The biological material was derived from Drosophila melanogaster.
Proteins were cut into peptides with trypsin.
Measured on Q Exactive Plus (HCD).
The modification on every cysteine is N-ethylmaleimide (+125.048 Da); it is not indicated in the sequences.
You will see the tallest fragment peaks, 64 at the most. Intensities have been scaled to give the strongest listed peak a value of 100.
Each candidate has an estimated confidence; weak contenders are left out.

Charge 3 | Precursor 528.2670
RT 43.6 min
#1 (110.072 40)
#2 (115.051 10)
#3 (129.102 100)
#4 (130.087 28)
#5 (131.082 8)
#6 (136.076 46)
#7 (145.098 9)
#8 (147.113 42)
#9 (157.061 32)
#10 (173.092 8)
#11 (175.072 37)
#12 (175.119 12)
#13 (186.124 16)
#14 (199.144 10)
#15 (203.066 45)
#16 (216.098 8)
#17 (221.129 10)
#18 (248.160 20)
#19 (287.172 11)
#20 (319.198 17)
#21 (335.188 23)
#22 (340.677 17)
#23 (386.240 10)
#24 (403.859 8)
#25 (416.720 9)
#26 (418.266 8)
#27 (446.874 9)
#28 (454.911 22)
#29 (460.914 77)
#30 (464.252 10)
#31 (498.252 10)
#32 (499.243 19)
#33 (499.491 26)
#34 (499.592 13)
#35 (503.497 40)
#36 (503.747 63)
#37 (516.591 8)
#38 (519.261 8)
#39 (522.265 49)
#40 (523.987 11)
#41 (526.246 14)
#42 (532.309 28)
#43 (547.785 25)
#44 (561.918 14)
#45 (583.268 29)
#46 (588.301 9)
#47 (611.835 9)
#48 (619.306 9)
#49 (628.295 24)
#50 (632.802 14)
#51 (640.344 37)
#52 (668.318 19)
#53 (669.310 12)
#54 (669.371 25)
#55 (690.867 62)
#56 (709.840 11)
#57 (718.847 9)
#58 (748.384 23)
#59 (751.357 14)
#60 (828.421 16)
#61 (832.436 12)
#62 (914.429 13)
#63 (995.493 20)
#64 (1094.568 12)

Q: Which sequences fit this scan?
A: SDTGKVYYHNVATK
P(correct): 0.99

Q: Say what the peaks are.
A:
immonium H 110.072
y(1)-H2O 129.102
y(1)-NH3 130.087
immonium Y 136.076
int(AT-CO) 145.098
y(1) 147.113
int(AT) 173.092
a(2) 175.072
int(GK) 186.124
b(2) 203.066
y(2) 248.160
int(TGK) 287.172
y(3) 319.198
y(6)++ 335.188
int(TGKV) 386.240
y(7)++ 416.720
y(4) 418.266
y(12)+++ 460.914
y(8)++ 498.252
precursor-H2O+++ 522.265
b(9)++ 526.246
y(5) 532.309
y(9)++ 547.785
b(10)++ 583.268
b(6) 588.301
y(10)++ 611.835
b(11)++ 632.802
y(11)++ 640.344
b(12)++ 668.318
y(6) 669.371
y(12)++ 690.867
b(13)-H2O++ 709.840
b(13)++ 718.847
y(13)++ 748.384
b(7) 751.357
y(7) 832.436
b(8) 914.429
y(8) 995.493
y(9) 1094.568